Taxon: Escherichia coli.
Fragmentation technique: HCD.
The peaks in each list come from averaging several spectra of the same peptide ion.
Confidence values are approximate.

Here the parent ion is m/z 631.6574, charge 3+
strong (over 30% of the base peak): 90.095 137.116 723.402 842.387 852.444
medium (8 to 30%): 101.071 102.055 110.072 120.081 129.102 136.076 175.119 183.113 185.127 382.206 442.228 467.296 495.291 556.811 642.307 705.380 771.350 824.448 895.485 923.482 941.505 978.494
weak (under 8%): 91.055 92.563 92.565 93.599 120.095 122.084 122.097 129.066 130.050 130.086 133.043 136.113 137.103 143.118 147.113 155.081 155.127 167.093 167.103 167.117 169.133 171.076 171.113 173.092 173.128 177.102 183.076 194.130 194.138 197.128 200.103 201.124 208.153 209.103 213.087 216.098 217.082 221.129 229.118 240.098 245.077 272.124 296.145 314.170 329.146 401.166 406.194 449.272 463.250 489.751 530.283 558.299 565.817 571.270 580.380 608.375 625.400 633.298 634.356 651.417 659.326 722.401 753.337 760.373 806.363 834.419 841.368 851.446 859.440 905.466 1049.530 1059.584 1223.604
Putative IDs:
* R(+10)SQILDEAKAEAEQER(+10) (confidence 99%)
Formula: C64[13C]12H129N17[15N]8O30
Monoisotopic mass: 1891.9503 Da
Explained intensity: 44%
Cleavages seen: 13 of 15
From protein: ATP synthase subunit b (atpF, P0ABA0)
Assignments:
ion	m/z
imm(Q)	101.07
imm(E)	102.06
y1-H2O	167.12
y1	185.13
AEA internal	272.12
y2	314.17
AEQ internal	329.15
b3	382.21
AEAE internal	401.17
y3	442.23
a4	467.30
b4	495.29
y4	571.27
a5	580.38
b5	608.38
y5	642.31
b6	723.40
y6-H2O	753.34
y6	771.35
a7	824.45
y7	842.39
b7	852.44
a8	895.49
b8-H2O	905.47
b8	923.48